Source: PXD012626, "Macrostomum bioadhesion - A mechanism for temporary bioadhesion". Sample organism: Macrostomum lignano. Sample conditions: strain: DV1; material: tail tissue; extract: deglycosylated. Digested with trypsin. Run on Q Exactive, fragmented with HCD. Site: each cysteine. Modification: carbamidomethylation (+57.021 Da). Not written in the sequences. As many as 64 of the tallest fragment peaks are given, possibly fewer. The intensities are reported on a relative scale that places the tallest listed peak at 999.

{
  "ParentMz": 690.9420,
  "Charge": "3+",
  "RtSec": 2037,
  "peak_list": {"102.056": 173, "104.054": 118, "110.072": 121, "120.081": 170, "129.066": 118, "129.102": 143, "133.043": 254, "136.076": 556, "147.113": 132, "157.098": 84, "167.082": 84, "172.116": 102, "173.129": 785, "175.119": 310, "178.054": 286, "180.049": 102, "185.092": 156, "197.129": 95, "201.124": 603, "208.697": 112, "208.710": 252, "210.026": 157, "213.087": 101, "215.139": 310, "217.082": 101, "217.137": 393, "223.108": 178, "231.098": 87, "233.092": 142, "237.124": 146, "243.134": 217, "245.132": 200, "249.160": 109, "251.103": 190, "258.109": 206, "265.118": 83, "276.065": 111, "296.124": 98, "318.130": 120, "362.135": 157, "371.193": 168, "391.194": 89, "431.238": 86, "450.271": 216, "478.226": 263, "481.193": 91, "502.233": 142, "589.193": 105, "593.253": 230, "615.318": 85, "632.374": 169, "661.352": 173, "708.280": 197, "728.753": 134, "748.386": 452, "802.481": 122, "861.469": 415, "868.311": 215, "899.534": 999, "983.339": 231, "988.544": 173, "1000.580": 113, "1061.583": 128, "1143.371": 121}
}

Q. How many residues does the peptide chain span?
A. Residue count: 18.

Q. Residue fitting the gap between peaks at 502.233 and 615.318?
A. The gap comes to 113.085. The residue that fits is leucine or isoleucine (L/I), residue mass 113.084.

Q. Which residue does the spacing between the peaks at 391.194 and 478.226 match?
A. A gap of 87.032 fits serine (S), residue mass 87.032.

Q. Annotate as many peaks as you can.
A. y1+ (175.119) | y3+ (391.194) | y4+ (478.226) | y5+ (593.253) | y6+ (708.280) | y7+ (868.311) | y8+ (983.339) | y9+ (1143.371) | y12++ (728.753) | b2+ (245.132) | b5+ (502.233) | b6+ (615.318) | a2+ (217.137) | internal AGE (258.109) | internal LAGE (371.193) | internal PSECD (589.193) | immonium E (102.056) | immonium M (104.054) | immonium C(cam) (133.043)

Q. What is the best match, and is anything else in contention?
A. MLAGELPSECDCDDSSER
Estimated confidence: 0.99

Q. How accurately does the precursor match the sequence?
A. Calculation gives m/z 690.9398, hence an error of +3.2 ppm.

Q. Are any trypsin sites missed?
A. The peptide contains none.

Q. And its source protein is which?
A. Uncharacterized protein (BOX15_Mlig031165g1, A0A267DNS2), residues 69 to 86.

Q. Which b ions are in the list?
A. b2, b5 and b6.